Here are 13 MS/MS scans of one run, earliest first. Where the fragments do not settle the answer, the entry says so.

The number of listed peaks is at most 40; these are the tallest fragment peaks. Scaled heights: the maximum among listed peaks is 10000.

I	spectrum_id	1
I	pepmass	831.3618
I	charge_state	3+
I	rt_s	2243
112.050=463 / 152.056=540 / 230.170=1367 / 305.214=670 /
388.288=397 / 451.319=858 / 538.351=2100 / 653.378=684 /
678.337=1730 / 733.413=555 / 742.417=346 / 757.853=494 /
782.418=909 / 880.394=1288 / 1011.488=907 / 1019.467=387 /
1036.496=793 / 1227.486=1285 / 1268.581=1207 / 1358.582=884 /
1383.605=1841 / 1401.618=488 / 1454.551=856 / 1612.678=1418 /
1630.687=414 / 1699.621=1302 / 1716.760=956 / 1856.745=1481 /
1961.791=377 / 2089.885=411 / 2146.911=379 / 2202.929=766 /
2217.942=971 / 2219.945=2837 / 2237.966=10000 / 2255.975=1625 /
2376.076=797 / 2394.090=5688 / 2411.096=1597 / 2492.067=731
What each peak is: 451.319: y1 +K(+304.21), 538.351: y2 +S, 653.378: y3 +D, 782.418: y4 +E, 1011.488: y6 +ND, 1612.678: y10, 678.337: b4, 880.394: b6 +SD, 1036.496: b7 +R, 757.853: y10-H3PO4 2+, 1716.760: y12-H3PO4, 1019.467: b7-NH3, 1268.581: b9-H3PO4, 1383.605: b10-H3PO4, 1856.745: b14-H3PO4, 2492.067: parent, 305.214: tag ion
Possible identities:
#1 (+304.21)-GSNDSDRYS(+79.97)DNDEDSK(+304.21) (prob. 99%)
Elemental formula: C84[13C]14H153N24[15N]4O45P; Backbone bonds with an ion: 8 of 15; Peptide ends: one end was not made by the enzyme; Order not fixed by the main ion series: G1-D4, S5-D6, Y8-D10, N11-D12

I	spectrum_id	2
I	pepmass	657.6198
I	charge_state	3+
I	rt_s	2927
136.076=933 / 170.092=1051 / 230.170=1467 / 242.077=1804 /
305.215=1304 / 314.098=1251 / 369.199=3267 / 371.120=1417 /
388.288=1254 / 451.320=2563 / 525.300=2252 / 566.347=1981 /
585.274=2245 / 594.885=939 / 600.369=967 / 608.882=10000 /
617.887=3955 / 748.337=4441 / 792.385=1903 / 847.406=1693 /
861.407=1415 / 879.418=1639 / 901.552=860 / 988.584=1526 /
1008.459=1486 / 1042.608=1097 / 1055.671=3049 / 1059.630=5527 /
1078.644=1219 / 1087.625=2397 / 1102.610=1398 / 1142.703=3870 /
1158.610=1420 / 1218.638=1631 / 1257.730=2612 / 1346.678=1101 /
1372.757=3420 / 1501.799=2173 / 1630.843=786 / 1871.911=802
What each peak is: 369.199: y3 +HGR, 585.274: y5 +TD, 748.337: y6 +Y, 847.406: y7 +V, 525.300: b2 +(+304.21)-GY, 136.076: immonium Y, 305.215: tag ion
Possible identities:
#1 (+304.21)-GYTS(+79.97)DSEVYTDHGR (prob. 45%)
#2 (+304.21)-GYTSDS(+79.97)EVYTDHGR (prob. 20%)
#3 (+304.21)-GYT(+79.97)SDSEVYTDHGR (prob. 15%)
#4 other (prob. 20%)
Localization is not certain.

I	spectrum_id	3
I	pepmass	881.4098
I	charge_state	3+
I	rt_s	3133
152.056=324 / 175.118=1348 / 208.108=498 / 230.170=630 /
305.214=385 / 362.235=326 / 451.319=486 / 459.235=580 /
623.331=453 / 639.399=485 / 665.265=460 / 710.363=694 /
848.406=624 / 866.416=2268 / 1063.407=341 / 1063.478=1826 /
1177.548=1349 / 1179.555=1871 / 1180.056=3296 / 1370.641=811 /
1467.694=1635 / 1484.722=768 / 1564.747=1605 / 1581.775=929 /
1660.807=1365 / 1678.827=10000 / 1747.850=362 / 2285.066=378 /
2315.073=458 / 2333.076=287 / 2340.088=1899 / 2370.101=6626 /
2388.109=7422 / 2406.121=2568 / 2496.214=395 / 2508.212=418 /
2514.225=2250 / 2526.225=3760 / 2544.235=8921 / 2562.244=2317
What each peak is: 175.118: y1 +R, 1063.478: y10, 1484.722: y14, 1581.775: y15 +P, 1678.827: y16 +P, 362.235: b1 +(+304.21)-G, 623.331: b4 +SSS, 710.363: b5 +S, 1370.641: y13-NH3, 1467.694: y14-NH3, 1564.747: y15-NH3, 1660.807: y16-H2O, 1747.850: y17-H3PO4, 866.416: b7-H3PO4, 305.214: tag ion
Possible identities:
#1 (+304.21)-GSSSSSS(+79.97)PPPPARPWSSASSGER (prob. 80%)
#2 (+304.21)-GSSSSS(+79.97)SPPPPARPWSSASSGER (prob. 5%)
Localization is not certain.

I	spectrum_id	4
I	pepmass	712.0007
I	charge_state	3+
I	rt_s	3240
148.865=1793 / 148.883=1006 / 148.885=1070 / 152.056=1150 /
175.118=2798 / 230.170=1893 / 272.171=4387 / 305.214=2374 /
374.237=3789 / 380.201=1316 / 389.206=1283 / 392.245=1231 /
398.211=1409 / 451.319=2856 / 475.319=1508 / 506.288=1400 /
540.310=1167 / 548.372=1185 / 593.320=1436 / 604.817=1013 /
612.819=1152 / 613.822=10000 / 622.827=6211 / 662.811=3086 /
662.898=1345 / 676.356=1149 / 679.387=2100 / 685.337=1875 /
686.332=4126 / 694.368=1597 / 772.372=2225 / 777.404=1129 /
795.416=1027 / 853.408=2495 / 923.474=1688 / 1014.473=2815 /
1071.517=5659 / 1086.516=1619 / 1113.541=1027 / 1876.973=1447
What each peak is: 175.118: y1 +R, 272.171: y2 +P, 392.245: b1 +(+304.21)-S, 506.288: b2 +N, 593.320: b3 +S, 694.368: b4 +T, 795.416: b5 +T, 923.474: b6 +Q, 398.211: y4-H3PO4, 685.337: y6-H3PO4, 772.372: y7-H3PO4, 1014.473: y9-H3PO4, 1113.541: y10-H3PO4, 676.356: b4-H2O, 777.404: b5-H2O, 305.214: tag ion
Possible identities:
#1 (+304.21)-SNSTTQVNQSWTGS(+79.97)PR (prob. 85%)
#2 (+304.21)-SNSTTQVNQSWT(+79.97)GSPR (prob. 10%)
Localization is not certain.
Elemental formula: C79[13C]7H138N25[15N]2O34P; Backbone bonds with an ion: 8 of 15; Order not fixed by the main ion series: V7-S14

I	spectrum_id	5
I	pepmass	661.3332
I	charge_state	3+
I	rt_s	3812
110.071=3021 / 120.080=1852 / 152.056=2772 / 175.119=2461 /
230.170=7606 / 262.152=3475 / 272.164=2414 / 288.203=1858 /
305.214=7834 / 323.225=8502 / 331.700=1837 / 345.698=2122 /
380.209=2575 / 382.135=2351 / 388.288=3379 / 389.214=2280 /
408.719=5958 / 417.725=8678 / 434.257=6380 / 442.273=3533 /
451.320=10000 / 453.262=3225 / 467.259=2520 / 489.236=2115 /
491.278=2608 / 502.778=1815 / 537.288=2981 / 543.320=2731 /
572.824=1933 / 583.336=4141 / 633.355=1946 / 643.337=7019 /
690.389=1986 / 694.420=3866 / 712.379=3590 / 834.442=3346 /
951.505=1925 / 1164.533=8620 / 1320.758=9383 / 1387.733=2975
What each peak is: 175.119: y1 +R, 288.203: y2 +I, 834.442: y8, 417.725: y8 2+, 467.259: y9 2+ +V, 502.778: y10 2+ +A, 408.719: y8-H2O 2+
Possible identities:
#1 (+304.21)-GEVESDGAVTSAGTEIR (prob. 30%)
#2 other (prob. 70%)

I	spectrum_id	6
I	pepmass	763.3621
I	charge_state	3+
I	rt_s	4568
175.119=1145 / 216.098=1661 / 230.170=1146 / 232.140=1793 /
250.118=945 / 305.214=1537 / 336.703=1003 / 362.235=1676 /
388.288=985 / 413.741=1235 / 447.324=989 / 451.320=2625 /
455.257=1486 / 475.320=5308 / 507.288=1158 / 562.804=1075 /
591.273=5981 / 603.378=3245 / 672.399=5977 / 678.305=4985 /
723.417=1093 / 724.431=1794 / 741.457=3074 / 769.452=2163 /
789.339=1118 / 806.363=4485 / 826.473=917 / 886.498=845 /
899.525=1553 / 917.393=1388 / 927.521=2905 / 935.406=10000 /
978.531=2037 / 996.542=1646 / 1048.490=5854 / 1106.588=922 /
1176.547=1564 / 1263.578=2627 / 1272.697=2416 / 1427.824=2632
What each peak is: 175.119: y1 +R, 232.140: y2 +G, 591.273: y5 +PMM, 678.305: y6 +S, 806.363: y7 +Q, 935.406: y8 +E, 1048.490: y9 +I, 1176.547: y10 +Q, 1263.578: y11 +S, 362.235: b1 +(+304.21)-G, 475.320: b2 +I, 603.378: b3 +Q, 789.339: y7-NH3, 917.393: y8-H2O, 672.399: b4-H3PO4, 769.452: b5-H3PO4, 826.473: b6-H3PO4, 927.521: b7-H3PO4, 447.324: a2, 216.098: int SQ, 305.214: tag ion
Possible identities:
#1 (+304.21)-GIQS(+79.97)PGTSQIEQSPMMGR (prob. 99%)
Elemental formula: C85[13C]7H156N25[15N]2O34PS2; Backbone bonds with an ion: 12 of 17; Peptide ends: one end was not made by the enzyme; Order not fixed by the main ion series: S4-T7, P14-M16

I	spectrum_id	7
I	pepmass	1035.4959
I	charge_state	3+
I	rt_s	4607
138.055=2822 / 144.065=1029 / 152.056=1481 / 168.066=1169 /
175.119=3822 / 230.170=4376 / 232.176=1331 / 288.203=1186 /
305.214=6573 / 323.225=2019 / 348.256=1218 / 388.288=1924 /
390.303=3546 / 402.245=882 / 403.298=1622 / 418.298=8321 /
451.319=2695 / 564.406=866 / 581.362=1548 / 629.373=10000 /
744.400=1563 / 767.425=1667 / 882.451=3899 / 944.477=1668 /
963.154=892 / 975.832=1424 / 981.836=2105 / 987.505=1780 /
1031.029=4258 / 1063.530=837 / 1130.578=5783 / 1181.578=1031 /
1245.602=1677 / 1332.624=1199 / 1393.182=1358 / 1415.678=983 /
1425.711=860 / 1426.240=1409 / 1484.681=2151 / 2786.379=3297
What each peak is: 175.119: y1 +R, 288.203: y2 +L, 402.245: y3 +N, 629.373: y5 +VQ, 744.400: y6 +D, 944.477: y8 +AE, 1130.578: y10 +VS, 1245.602: y11 +D, 418.298: b1 +(+304.21)-I, 581.362: b2 +Y, 767.425: b4 +GE, 882.451: b5 +N(+0.98), 1415.678: y13-CH4SO, 390.303: a1, 305.214: tag ion
Possible identities:
#1 (+304.21)-IYGEN(+0.98)GS(+79.97)K(+304.21)SM(+15.99)SDVSAEDVQNLR (prob. 90%)
Elemental formula: C114[13C]14H209N30[15N]4O50PS; Backbone bonds with an ion: 12 of 21; Order not fixed by the main ion series: G3-E4, G6-S11, V13-S14, A15-E16, V18-Q19

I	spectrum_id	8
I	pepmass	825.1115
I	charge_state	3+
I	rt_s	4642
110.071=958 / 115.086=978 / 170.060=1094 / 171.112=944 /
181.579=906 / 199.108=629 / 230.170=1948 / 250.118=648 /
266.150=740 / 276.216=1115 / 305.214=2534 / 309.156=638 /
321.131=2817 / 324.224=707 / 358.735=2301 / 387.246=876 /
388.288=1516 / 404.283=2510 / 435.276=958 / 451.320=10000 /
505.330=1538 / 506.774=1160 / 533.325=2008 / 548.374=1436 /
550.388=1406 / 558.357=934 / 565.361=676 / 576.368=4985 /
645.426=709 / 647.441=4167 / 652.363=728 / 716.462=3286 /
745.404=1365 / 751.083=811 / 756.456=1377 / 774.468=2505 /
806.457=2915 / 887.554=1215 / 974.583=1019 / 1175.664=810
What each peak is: 451.320: y1 +K(+304.21), 550.388: y2 +V, 647.441: y3 +P, 324.224: y3 2+, 506.774: y6 2+ +PTS(+79.97), 404.283: b1 +(+304.21)-V, 505.330: b2 +T, 576.368: b3 +A, 774.468: b5 +PT, 887.554: b6 +L, 974.583: b7 +S, 1175.664: b9 +SN, 716.462: y4-H3PO4, 358.735: y4-H3PO4 2+, 558.357: b3-H2O, 756.456: b5-H2O, 548.374: a3, 171.112: int PT-CO, 199.108: int PT, 305.214: tag ion
Possible identities:
#1 (+304.21)-VTAPTLSSNQGTPTS(+79.97)PVK(+304.21) (prob. 98%)
Elemental formula: C92[13C]14H180N23[15N]4O37P; Backbone bonds with an ion: 11 of 17; Peptide ends: one end was not made by the enzyme; Order not fixed by the main ion series: P4-T5, S8-N9, Q10-T12, P13-S15

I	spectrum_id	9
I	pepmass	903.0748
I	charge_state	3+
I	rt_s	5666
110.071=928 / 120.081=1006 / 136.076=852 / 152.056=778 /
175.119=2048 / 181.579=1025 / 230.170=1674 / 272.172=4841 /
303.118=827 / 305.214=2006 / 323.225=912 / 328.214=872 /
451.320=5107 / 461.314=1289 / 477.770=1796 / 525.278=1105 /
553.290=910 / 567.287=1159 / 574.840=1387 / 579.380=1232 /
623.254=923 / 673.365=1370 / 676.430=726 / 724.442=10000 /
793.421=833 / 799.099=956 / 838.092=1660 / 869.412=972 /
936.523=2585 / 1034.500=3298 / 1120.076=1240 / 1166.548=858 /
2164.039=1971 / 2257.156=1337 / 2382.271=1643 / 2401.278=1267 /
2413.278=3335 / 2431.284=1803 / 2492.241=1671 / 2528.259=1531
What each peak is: 175.119: y1 +R, 272.172: y2 +P, 623.254: y5 +PSS(+79.97), 461.314: b1 +(+304.21)-R, 328.214: b3 2+ +PP, 1034.500: b6 +S(+79.97)PD, 567.287: b7 2+ +V, 673.365: b9 2+ +IV, 525.278: y5-H3PO4, 869.412: y8-H3PO4, 724.442: b4-H3PO4, 936.523: b6-H3PO4, 574.840: b8-H3PO4 2+, 305.214: tag ion
Possible identities:
#1 (+304.21)-RPPS(+79.97)PDVIVLS(+79.97)DSEQPSS(+79.97)PR (prob. 90%)
#2 (+304.21)-RPPS(+79.97)PDVIVLS(+79.97)DSEQPS(+79.97)SPR (prob. 5%)
Localization is not certain.
Elemental formula: C100[13C]7H179N28[15N]2O45P3; Backbone bonds with an ion: 8 of 19; Order not fixed by the main ion series: S4-D6, I8-V9, L10-Q15, P16-S18

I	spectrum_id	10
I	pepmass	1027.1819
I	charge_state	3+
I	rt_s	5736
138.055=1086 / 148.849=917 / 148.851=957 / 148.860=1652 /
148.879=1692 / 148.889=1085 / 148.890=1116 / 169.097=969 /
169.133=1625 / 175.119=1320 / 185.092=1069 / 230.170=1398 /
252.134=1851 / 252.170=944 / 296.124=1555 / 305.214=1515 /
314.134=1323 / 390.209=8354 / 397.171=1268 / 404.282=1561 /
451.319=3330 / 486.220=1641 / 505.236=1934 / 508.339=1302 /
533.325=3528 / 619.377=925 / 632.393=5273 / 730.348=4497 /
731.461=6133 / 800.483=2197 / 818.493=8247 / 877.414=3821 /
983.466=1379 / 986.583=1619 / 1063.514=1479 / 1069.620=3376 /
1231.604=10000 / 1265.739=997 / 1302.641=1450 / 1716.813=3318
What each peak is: 175.119: y1 +R, 390.209: y4 +GSA, 505.236: y5 +N(+0.98), 730.348: y7 +PQ, 877.414: y8 +F, 1063.514: y10 +SV, 1231.604: y12 +PA, 1302.641: y13 +A, 1716.813: y17, 404.282: b1 +(+304.21)-V, 533.325: b2 +E, 632.393: b3 +V, 731.461: b4 +V, 818.493: b5 +S, 986.583: b7 +PA, 800.483: b5-H2O, 1069.620: b8-H3PO4, 1265.739: b10-H3PO4, 169.097: int PA, 185.092: int SP, 296.124: int PSE-H2O, 314.134: int PSE, 486.220: int PSETA, 305.214: tag ion
Possible identities:
#1 (+304.21)-VEVVSPAT(+79.97)PVPSETAPASVFPQN(+0.98)GSAR (prob. 90%)
Elemental formula: C126[13C]7H213N32[15N]2O47P; Backbone bonds with an ion: 15 of 26; Order not fixed by the main ion series: P6-A7, T8-V10, P11-T14, P16-A17, S18-V19, P21-Q22, G24-A26

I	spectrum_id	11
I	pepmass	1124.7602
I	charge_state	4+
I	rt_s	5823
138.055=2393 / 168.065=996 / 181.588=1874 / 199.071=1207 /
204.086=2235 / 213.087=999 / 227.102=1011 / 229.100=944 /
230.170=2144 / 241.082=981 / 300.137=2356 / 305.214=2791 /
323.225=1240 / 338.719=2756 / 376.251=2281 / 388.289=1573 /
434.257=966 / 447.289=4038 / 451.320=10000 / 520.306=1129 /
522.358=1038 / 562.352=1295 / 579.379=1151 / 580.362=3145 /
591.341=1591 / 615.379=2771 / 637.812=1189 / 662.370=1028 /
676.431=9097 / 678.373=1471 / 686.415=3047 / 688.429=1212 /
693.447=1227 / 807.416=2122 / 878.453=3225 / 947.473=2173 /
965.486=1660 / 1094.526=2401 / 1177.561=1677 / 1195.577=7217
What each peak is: 451.320: y1 +K(+304.21), 580.362: y2 +E, 693.447: y3 +L, 520.306: b2 +(+304.21)-SQ, 591.341: b3 +A, 678.373: b4 +S, 807.416: b5 +E, 878.453: b6 +A, 965.486: b7 +S, 1094.526: b8 +E, 1195.577: b9 +T, 562.352: y2-H2O, 947.473: b7-H2O, 1177.561: b9-H2O, 227.102: int PE, 229.100: int PM, 300.137: int PMA, 305.214: tag ion
Possible identities:
#1 (+304.21)-SQASEASETPMAASVAPST(+79.97)PEEYLS(+79.97)GPEEDTSTLEK(+304.21) at M+1 (prob. 10%)
#2 (+304.21)-SQASEASETPMAAS(+79.97)VAPST(+79.97)PEEYLSGPEEDTSTLEK(+304.21) at M+1 (prob. 10%)
#3 (+304.21)-SQASEASETPMAASVAPS(+79.97)T(+79.97)PEEYLSGPEEDTSTLEK(+304.21) at M+1 (prob. 10%)
#4 (+304.21)-SQASEASETPMAASVAPSTPEEYLSGPEEDT(+79.97)S(+79.97)TLEK(+304.21) at M+1 (prob. 5%)
#5 other (prob. 65%)
Localization is not certain.

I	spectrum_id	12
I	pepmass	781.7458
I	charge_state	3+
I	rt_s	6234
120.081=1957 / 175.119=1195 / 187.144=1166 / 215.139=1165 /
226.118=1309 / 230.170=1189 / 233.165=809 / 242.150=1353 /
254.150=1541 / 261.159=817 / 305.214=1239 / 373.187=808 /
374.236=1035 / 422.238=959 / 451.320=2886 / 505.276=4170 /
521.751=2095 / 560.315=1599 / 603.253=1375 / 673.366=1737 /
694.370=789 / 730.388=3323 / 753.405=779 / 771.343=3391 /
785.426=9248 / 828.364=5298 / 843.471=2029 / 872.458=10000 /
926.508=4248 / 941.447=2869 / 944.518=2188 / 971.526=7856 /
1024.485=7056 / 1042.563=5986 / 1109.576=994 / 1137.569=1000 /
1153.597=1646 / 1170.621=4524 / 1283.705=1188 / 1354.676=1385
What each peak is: 175.119: y1 +R, 560.315: y5, 785.426: y7 +PQ, 872.458: y8 +S, 971.526: y9 +V, 1042.563: y10 +A, 1170.621: y11 +Q, 1283.705: y12 +L, 1153.597: y11-NH3, 187.144: int LT-CO, 215.139: int LT, 226.118: int PQ, 242.150: int LQ, 305.214: tag ion
Possible identities:
#1 (+304.21)-S(+79.97)M(+15.99)PAGLTLQAVSPQSLQGR at M+2 (prob. 85%)
#2 other (prob. 15%)
Elemental formula: C90[13C]7H167N26[15N]2O34PS; Backbone bonds with an ion: 8 of 18; Order not fixed by the main ion series: S1-T7, P13-Q14, S15-G18

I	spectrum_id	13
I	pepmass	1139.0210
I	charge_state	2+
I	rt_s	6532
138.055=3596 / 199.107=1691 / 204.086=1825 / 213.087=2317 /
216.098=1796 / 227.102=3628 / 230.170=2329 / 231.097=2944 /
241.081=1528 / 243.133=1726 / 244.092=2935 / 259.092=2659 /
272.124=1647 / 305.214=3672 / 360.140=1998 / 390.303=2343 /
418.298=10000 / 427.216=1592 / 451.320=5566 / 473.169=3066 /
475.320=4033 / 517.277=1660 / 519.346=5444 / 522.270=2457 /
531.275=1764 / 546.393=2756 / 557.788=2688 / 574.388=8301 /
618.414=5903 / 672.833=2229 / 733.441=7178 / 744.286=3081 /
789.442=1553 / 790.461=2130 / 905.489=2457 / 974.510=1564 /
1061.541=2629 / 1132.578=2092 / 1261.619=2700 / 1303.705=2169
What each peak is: nothing assigned
Possible identities: unassigned

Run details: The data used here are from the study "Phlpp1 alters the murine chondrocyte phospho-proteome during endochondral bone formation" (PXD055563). The sample was sourced from Mus musculus. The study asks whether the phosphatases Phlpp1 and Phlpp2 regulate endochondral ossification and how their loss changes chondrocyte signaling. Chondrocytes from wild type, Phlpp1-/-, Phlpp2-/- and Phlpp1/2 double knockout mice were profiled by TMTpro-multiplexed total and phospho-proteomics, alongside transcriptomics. Experimental condition: material: chondrocytes; extract: phosphopeptide enriched (Fe-NTA); fraction: 04. The protein sample was treated with trypsin for digestion. Instrument for these spectra: Orbitrap Fusion Lumos.